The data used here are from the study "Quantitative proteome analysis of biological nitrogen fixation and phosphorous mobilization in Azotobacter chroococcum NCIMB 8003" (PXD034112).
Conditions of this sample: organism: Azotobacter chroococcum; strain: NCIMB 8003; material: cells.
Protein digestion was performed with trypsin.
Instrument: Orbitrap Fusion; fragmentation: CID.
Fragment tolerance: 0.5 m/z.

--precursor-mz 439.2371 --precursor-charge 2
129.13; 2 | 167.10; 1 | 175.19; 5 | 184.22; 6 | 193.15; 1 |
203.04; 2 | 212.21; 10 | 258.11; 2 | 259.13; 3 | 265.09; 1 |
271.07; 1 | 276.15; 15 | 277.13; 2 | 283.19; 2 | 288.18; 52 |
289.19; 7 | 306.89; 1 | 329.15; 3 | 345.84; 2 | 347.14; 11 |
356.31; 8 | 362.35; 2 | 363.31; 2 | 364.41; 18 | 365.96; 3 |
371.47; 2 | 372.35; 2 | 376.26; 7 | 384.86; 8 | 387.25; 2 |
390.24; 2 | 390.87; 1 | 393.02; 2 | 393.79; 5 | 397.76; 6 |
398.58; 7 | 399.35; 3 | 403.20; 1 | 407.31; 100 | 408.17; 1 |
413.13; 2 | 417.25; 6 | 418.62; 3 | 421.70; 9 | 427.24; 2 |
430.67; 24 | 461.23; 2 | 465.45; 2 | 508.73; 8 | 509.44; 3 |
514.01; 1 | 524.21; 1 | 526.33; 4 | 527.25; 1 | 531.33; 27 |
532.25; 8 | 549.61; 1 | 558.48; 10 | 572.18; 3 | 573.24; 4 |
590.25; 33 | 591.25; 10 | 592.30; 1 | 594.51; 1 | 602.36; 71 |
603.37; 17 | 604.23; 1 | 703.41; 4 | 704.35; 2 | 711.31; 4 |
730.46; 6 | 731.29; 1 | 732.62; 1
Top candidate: M[Oxidation]KANELR - 99%
Calculated monoisotopic mass: 876.4487 Da; Mass error: +12.4 ppm; Bonds covered: 6 of 6; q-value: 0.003
Identified fragments:
175.19,y(1)
258.11,b(2)-H2O
259.13,b(2)-NH3
276.15,b(2)
288.18,y(2)
329.15,b(3)-H2O
347.14,b(3)
417.25,y(3)
531.33,y(4)
532.25,y(4) M+1
572.18,b(5)-H2O
573.24,b(5)-NH3
590.25,b(5)
591.25,b(5) M+1
602.36,y(5)
603.37,y(5) M+1
703.41,b(6)
730.46,y(6)
731.29,y(6) M+1